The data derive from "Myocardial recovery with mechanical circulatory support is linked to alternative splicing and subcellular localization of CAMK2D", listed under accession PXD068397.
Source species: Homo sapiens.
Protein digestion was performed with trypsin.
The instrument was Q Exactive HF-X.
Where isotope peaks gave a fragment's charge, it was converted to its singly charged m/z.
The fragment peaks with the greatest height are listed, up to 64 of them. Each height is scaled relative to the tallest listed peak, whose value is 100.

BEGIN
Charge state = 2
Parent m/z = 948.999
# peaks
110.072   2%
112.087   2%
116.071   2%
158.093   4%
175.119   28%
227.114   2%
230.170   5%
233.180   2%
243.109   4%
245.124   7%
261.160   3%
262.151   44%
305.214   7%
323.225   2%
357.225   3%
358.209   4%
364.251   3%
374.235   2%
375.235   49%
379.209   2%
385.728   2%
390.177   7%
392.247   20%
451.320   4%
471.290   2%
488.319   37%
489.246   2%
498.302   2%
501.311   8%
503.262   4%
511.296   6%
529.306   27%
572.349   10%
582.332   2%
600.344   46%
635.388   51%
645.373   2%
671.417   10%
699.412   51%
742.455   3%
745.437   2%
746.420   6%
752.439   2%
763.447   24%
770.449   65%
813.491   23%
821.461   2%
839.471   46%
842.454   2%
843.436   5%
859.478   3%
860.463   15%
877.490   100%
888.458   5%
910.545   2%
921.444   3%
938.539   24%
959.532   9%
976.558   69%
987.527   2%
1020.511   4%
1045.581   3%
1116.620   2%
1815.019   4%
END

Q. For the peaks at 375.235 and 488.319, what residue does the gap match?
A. The difference is 113.084, which corresponds to leucine or isoleucine (L/I), residue mass 113.084.

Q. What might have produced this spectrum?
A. [TMTpro]-SHAVAC[Trioxidation]VNQFIISR (90%)

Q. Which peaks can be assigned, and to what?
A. 877.490 = y7 | 976.558 = y8 | 770.449 = b5 | 699.412 = b4 | 635.388 = y5 | 375.235 = y3 | 600.344 = b3 | 262.151 = y2 | 488.319 = y4 | 175.119 = y1 | 529.306 = b2 | 763.447 = y6 | 392.247 = b1 | 860.463 = y7-NH3 | 572.349 = a3 | 671.417 = a4 | 959.532 = y8-NH3 | 501.311 = a2 | 245.124 = y2-NH3 | 390.177 = int(NQF) | 305.214 = tag ion | 746.420 = y6-NH3 | 511.296 = b2-H2O | 503.262 = int(NQFI) | 243.109 = int(NQ) | 158.093 = y1-NH3 | 1020.511 = b7 | 358.209 = y3-NH3 | 921.444 = b6 | 364.251 = a1 | 261.160 = int(FI) | 742.455 = a5 | 357.225 = y3-H2O | 859.478 = y7-H2O | 110.072 = immonium H | 745.437 = y6-H2O | 112.087 = immonium R-NH3 | 489.246 = int(VNQF) | 471.290 = y4-NH3 | 752.439 = b5-H2O | 582.332 = b3-H2O | 379.209 = int(HAVA)